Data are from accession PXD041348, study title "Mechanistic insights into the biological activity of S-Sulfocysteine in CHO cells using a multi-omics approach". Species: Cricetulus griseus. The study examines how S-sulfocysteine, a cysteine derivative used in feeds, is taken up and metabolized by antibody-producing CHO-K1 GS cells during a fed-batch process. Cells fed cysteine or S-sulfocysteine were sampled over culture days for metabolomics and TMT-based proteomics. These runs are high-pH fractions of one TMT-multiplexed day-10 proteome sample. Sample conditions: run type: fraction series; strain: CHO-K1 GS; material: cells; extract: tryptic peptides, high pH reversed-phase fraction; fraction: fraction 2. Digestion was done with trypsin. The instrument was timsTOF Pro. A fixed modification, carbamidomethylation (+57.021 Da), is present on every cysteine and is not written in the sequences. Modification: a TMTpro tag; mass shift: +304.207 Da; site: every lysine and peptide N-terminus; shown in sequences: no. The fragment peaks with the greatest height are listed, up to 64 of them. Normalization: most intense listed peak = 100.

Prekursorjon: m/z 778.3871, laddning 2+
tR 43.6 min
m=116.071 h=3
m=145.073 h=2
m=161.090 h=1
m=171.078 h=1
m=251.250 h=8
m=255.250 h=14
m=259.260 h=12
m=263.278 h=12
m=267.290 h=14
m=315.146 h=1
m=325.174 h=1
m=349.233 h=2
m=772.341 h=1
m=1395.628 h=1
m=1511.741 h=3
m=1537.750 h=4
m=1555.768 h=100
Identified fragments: precursor = 1555.768
Best candidate: STSSTPGMGSPSR
Conf.: 60%
Close rivals: none of these (40%)
Neutral mass: 1554.760 Da